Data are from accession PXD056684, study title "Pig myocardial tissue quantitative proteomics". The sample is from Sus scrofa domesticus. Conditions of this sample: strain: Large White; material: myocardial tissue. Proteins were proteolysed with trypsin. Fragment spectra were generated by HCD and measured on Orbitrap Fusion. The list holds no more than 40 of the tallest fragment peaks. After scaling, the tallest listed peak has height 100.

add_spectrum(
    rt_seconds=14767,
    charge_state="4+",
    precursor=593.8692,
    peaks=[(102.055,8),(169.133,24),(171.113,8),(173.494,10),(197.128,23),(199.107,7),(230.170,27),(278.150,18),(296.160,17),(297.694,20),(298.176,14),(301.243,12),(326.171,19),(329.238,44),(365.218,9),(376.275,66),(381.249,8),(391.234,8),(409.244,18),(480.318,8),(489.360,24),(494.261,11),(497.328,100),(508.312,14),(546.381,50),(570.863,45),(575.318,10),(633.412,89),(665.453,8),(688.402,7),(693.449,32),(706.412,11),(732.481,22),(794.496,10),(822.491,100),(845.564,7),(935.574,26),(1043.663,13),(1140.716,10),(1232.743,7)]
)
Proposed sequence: [TMT6plex]-VPAPVEIPVTPPTLVSGLK[TMT6plex]
Est. probability: 99%
Lower-ranked matches: -
PTMs: a TMT 6/10/11-plex tag on the N-terminus and a TMT 6/10/11-plex tag on K19; Formula: C106[13C]8H192N22[15N]2O29; Theoretical neutral mass: 2371.4496 Da; Precursor mass error: -0.8 ppm; Matched intensity: 91%; Backbone bonds with an ion: 13 of 18; Neutral mass: 2371.448 Da; Residues the ladder does not order: P2-A3, P4-V5, P8-T10, P12-T13
Fragment matches:
376.275	y(1)
489.360	y(2)
546.381	y(3)
633.412	y(4)
732.481	y(5)
845.564	y(6)
1043.663	y(8)
1140.716	y(9)
570.863	y(9)^2
329.238	b(1)
497.328	b(3)
693.449	b(5)
822.491	b(6)
935.574	b(7)
1232.743	b(10)
301.243	a(1)
665.453	a(5)
794.496	a(6)
169.133	PV-CO internal
171.113	GL internal
197.128	PV internal
199.107	TP internal
278.150	TPP-H2O internal
296.160	TPP internal
298.176	PVT internal
326.171	PVE internal
365.218	PAPV internal
409.244	PPTL internal
494.261	PAPVE internal
508.312	PPTLV internal
102.055	imm(E)
230.170	whole tag